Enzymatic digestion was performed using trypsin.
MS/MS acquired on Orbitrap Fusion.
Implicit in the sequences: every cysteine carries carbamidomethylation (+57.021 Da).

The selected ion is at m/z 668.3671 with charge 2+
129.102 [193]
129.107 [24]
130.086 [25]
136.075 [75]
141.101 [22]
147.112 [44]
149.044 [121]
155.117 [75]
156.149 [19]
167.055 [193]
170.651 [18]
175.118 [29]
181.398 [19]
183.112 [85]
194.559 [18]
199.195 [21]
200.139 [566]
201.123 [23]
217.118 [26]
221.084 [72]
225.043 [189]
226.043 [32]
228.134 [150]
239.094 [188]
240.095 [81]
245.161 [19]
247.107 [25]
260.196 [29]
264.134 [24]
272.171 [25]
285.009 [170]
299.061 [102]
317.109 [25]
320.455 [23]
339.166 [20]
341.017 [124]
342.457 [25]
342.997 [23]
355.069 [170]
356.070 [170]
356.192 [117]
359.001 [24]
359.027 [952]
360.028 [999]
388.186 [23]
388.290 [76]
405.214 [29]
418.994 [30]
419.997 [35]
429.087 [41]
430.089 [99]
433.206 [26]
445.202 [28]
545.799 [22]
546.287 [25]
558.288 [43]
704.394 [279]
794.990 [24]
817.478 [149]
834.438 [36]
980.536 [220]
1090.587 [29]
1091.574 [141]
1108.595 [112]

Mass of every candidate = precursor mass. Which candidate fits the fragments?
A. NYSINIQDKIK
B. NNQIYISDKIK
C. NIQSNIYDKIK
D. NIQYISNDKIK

Choice D, NIQYISNDKIK. How many b and y ions match? 3 for A, 3 for B, 7 for C and 9 for D.

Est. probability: 99%
Identified fragments: 147.112: y1 +K | 260.196: y2 +I | 388.290: y3 +K | 704.394: y6 +SND | 817.478: y7 +I | 980.536: y8 +Y | 1108.595: y9 +Q | 228.134: b2 +NI | 356.192: b3 +Q | 129.102: y1-H2O | 130.086: y1-NH3 | 1090.587: y9-H2O | 1091.574: y9-NH3 | 545.799: y9-H2O 2+ | 546.287: y9-NH3 2+ | 339.166: b3-NH3 | 200.139: a2 | 317.109: int SND | 405.214: int IQY | 445.202: int SNDK | 136.075: Y immonium